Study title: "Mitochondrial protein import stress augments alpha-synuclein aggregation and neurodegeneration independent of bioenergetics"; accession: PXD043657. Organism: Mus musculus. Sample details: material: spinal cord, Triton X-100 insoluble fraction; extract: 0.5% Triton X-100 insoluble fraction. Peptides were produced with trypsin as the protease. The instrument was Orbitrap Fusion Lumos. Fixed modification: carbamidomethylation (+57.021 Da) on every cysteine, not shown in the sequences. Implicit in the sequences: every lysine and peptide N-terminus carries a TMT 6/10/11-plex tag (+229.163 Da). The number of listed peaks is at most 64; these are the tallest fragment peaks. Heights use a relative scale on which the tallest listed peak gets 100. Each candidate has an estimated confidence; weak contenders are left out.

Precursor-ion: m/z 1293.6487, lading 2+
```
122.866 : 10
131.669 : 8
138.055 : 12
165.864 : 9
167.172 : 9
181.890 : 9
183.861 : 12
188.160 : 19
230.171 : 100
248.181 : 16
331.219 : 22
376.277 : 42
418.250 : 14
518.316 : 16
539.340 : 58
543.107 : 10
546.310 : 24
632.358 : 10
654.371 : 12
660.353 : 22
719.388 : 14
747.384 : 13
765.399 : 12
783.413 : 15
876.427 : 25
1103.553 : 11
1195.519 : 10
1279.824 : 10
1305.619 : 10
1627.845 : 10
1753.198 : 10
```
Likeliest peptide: TSQNSELNNMQDLVEDYK
Probability: 99%
Close rivals: nothing close
Chemical formula: C103[13C]8H178N26[15N]2O40S; Precursor mass error: +5.5 ppm; Explained intensity: 71%; Backbone bonds with an ion: 11 of 17; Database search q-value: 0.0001; From protein: Keratin, type II cytoskeletal 2 epidermal (KRT2, P35908); Location: 248-265; Taxon: Homo sapiens; Observed mass: 2585.283 Da; Residues whose order the peaks leave open: L7-N8, N9-V14
Interpreted peaks:
```
122.866 : 10 ?
131.669 : 8 ?
138.055 : 12 ?
165.864 : 9 ?
167.172 : 9 ?
181.890 : 9 ?
183.861 : 12 ?
188.160 : 19 ?
230.171 : 100 tag ion
248.181 : 16 ?
331.219 : 22 b1
376.277 : 42 y1
418.250 : 14 b2
518.316 : 16 a3
539.340 : 58 y2
543.107 : 10 ?
546.310 : 24 b3
632.358 : 10 a4
654.371 : 12 y3
660.353 : 22 b4
719.388 : 14 a5
747.384 : 13 b5
765.399 : 12 y4-H2O
783.413 : 15 y4
876.427 : 25 b6
1103.553 : 11 b8
1195.519 : 10 ?
1279.824 : 10 ?
1305.619 : 10 ?
1627.845 : 10 ?
1753.198 : 10 ?
```